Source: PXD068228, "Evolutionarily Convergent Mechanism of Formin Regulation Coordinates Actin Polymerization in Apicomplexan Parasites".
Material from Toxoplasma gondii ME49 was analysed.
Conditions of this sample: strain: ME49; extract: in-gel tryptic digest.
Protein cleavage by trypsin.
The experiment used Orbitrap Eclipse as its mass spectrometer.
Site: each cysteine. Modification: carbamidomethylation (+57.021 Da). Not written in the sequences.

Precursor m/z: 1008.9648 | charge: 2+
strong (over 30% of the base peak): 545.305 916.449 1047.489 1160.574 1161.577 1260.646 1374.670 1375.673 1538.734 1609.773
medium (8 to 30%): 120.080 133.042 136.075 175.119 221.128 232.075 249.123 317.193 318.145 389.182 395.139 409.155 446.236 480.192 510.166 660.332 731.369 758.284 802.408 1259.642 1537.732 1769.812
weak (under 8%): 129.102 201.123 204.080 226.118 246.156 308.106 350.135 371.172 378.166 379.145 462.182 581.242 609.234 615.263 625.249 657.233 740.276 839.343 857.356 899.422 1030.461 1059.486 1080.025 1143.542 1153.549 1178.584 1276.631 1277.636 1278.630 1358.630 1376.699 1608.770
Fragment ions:
y1	175.119
y2	246.156
y3	317.193
y4	446.236
y5	545.305
y6	660.332
y7	731.369
y8	802.408
y9	916.449
y10	1047.489
y11	1160.574
y12	1259.642
y13	1374.670
y14	1537.732
y15	1608.770
b2	249.123
b3	409.155
b4	480.192
b6	758.284
b7	857.356
y9-NH3	899.422
y10-NH3	1030.461
y11-NH3	1143.542
b4-H2O	462.182
b5-H2O	625.249
b6-H2O	740.276
b7-H2O	839.343
a2	221.128
internal CA-CO	204.080
internal CA	232.075
internal FC	308.106
internal AYD	350.135
internal YDV	378.166
internal FCA	379.145
internal CAY	395.139
internal CAYD	510.166
Imm-F	120.080
Imm-C(cam)	133.042
Imm-Y	136.075
y11 iso1	1161.577
y12 iso1	1260.646
Sequence: TFCAYDVIMNAADVEAAR
Conf.: almost certain
Mods: only the fixed ones | Molecular formula: C86H133N23O29S2 | Theoretical neutral mass: 2015.9081 Da | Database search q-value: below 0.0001 | From protein: GAP40 protein (GAP40, A0A125YP06) | Location: 316-333 | Taxon: Toxoplasma gondii | Measured neutral mass: 2015.915 Da | Order taken from the database: T1-F2